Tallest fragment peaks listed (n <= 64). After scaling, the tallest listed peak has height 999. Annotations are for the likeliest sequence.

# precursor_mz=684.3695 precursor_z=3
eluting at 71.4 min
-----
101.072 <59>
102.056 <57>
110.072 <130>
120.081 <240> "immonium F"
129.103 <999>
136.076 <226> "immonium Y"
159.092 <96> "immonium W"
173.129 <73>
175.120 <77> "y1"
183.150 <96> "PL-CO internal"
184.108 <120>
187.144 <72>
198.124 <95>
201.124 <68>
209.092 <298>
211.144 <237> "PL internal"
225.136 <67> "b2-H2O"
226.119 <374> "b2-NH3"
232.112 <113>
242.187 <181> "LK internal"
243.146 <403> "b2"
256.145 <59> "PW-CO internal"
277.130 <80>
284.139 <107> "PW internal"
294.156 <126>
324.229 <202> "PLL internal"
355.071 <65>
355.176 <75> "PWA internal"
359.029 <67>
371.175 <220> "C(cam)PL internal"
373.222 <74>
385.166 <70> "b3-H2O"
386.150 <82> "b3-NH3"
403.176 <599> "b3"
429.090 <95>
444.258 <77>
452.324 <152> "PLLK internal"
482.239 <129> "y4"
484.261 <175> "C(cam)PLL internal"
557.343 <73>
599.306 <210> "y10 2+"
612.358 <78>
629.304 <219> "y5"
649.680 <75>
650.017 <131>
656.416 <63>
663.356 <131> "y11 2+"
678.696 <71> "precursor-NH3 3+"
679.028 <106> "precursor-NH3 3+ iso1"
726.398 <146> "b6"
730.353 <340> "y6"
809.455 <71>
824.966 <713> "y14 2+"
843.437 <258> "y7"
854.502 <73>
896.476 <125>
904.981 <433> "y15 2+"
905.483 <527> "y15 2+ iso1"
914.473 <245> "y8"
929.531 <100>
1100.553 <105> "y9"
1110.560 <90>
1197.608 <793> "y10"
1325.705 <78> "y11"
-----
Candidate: NKC(cam)PLLKPWALTFSYGR
Est. probability: 99%
Calculated mass: 2050.0822 Da
Bonds covered: 11 of 16
Source protein: Fructose-bisphosphate aldolase A (ALDOA, P04075)
Position in protein: 288-304

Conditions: The sample was taken from Homo sapiens. The sample: extract: K-GG peptide immunoprecipitation. The technique used to fragment the peptides was HCD.